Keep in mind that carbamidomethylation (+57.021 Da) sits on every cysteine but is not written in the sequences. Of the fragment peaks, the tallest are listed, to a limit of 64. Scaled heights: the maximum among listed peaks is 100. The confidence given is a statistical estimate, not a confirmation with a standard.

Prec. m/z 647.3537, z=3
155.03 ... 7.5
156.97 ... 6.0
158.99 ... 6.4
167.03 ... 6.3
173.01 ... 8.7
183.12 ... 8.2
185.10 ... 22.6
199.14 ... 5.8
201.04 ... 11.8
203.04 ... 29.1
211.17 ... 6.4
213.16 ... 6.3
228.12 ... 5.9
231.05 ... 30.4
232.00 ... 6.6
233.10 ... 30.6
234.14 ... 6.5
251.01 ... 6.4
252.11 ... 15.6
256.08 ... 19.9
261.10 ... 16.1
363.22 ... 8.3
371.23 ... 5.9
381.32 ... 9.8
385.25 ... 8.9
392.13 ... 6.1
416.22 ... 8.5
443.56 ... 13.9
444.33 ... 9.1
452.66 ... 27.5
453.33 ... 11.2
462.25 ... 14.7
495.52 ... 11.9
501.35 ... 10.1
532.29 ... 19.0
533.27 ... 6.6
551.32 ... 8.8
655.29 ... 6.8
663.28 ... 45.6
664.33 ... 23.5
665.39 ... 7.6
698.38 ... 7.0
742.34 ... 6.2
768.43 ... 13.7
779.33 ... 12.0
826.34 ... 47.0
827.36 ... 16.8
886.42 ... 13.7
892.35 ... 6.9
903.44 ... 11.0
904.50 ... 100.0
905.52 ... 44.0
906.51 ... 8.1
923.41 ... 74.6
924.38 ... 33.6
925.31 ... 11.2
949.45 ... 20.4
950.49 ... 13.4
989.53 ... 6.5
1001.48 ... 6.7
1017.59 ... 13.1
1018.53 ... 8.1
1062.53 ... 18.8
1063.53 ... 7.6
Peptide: K[+8.0142]LR[+10.0083]PLYDIPYMFEAR[+10.0083] (0.99)
Molecular formula: C72[13C]18H138N12[15N]10O22S; Monoisotopic mass: 1939.0384 Da; Mass error: +0.4 ppm; Share of listed intensity explained: 56%; Cleavages seen: 9 of 14; Taxon: Homo sapiens
Annotated peaks:
167.03,y1-H2O
185.10,y1
233.10,b2-NH3
256.08,y2
385.25,y3
416.22,b3
452.66,b7^2+
462.25,y7^2+
532.29,y4
533.27,y4 iso1
663.28,y5
664.33,y5 iso1
826.34,y6
827.36,y6 iso1
904.50,b7
905.52,b7 iso1
923.41,y7
924.38,y7 iso1
1017.59,b8
1018.53,b8 iso1

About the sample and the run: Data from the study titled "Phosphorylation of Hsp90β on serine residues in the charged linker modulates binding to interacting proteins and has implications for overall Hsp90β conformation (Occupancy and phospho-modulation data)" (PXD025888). Origin (species): Homo sapiens. Spectra were acquired on Orbitrap Fusion. Fragment tolerance: 0.5 m/z.